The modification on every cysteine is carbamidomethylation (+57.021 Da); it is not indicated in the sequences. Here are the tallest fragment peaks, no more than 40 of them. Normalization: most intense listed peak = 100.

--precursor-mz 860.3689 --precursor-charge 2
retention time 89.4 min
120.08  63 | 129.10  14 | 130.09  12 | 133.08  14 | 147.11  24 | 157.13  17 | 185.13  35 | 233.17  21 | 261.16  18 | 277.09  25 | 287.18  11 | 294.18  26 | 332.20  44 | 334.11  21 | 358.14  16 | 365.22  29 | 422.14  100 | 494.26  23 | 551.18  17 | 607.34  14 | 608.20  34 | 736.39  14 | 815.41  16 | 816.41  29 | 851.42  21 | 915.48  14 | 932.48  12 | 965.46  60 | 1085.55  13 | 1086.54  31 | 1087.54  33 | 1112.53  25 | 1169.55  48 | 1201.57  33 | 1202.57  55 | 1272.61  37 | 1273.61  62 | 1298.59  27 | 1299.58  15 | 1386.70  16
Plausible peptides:
#1 (pyro)-QYM(ox)EGFNDELEAFK (0.99)
Mods: cyclisation to pyroglutamate on the N-terminus and oxidation on M3; Molecular formula: C77H106N16O27S; Mass error: +5.7 ppm; Share of listed intensity explained: 52%; Bonds covered: 11 of 13; Organism: Homo sapiens; Measured neutral mass: 1718.723 Da
Ion assignments: {"immonium F": 120.08, "y1-H2O": 129.10, "y1-NH3": 130.09, "y1": 147.11, "internal-M(ox)E": 277.09, "y2": 294.18, "internal-M(ox)EG": 334.11, "y3": 365.22, "b3": 422.14, "y4": 494.26, "b4": 551.18, "y5": 607.34, "b5": 608.20, "y6": 736.39, "y7": 851.42, "y8": 965.46, "y9": 1112.53, "y10": 1169.55, "y11": 1298.59}

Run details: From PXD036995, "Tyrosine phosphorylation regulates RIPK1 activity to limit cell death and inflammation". organism=Homo sapiens. Experimental condition: strain: HEK293T; material: cells; genotype: overexpression of Flag-tagged human RIPK1; treatment: anti-Flag pull-down of Flag-RIPK1; extract: anti-Flag immunoprecipitate, in-gel tryptic digest. Cleaved with trypsin. How were the spectra acquired? On Orbitrap Fusion, using HCD.